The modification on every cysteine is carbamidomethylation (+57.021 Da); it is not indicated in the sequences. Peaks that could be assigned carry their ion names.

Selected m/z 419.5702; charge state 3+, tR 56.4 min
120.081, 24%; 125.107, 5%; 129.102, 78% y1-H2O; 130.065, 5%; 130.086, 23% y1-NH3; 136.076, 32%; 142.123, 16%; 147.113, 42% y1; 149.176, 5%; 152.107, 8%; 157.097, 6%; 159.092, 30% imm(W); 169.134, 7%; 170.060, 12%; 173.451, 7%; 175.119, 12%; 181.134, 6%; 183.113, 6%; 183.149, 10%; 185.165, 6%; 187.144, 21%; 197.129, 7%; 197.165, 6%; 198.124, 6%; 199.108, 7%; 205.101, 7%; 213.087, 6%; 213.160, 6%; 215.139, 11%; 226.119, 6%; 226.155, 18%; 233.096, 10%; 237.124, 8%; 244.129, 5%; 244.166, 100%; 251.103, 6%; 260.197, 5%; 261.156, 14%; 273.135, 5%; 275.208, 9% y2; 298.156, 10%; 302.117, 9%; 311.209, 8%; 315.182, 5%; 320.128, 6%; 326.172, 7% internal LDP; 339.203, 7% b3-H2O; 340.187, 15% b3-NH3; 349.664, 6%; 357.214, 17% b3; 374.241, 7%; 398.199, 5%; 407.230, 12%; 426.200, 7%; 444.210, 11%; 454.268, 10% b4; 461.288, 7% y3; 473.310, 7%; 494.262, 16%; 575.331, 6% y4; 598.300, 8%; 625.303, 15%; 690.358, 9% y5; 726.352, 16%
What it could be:
1. KLDPIDNWKK, 99%
PTMs: none | Elemental formula: C58H93N15O16 | Monoisotopic mass: 1255.6925 Da | Explained intensity: 32% | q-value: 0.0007 | From protein: Uncharacterized protein (HMPREF0397_0366, D5RAY1) | Location: 102-111 | Species: Fusobacterium nucleatum | Order not fixed by the main ion series: K1-D3

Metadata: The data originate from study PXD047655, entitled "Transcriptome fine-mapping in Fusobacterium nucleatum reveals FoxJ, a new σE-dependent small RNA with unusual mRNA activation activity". Sample origin: Fusobacterium nucleatum subsp. nucleatum ATCC 23726. Recorded for this sample: strain: ATCC 23726; material: cells; genome: NZ_CP028109.1. The peptides result from digestion with trypsin. The instrument in this experiment was Orbitrap Fusion; ions were fragmented by HCD.